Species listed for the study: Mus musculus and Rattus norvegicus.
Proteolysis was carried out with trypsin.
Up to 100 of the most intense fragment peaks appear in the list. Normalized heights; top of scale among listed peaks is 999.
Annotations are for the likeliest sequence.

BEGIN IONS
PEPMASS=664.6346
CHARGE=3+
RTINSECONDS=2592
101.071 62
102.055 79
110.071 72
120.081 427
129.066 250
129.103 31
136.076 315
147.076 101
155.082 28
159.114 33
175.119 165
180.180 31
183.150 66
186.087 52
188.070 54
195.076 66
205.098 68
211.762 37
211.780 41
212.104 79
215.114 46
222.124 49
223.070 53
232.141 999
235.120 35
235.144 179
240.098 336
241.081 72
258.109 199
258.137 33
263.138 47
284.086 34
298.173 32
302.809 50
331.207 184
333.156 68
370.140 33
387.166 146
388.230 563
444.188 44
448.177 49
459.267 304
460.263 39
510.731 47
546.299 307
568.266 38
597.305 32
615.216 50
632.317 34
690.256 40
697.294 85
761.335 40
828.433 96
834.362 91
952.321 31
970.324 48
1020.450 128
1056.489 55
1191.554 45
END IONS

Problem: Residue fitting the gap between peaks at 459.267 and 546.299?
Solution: The step is 87.032; serine (S) has residue mass 87.032 and matches it.

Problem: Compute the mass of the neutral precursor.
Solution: 1990.882 Da, which is the difference m/z − 1.00728 multiplied by 3.

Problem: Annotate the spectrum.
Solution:
232.14: y2
388.23: y4
120.08: F immonium
240.10: b2-H2O
546.30: y6
459.27: y5
129.07: internal AG
258.11: b2
331.21: y3
175.12: y1
387.17: b3-H2O
1020.45: y10
697.29: y7
102.06: a1
241.08: b2-NH3
110.07: H immonium
333.16: internal QFG
205.10: internal FG
101.07: Q immonium
186.09: internal GQ
510.73: y10++
215.11: y2-NH3
444.19: b4-H2O
155.08: internal GP

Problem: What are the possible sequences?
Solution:
  EQFGQDGPISVHC(triox)SAGVGR (90%)

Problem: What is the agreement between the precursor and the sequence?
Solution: Expected m/z 664.6340; deviation +0.8 ppm.

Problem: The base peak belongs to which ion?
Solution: m/z 232.141 is identified as y2, representing the last 2 residues (GR), charge 1+.

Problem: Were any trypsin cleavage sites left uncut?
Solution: No site was missed.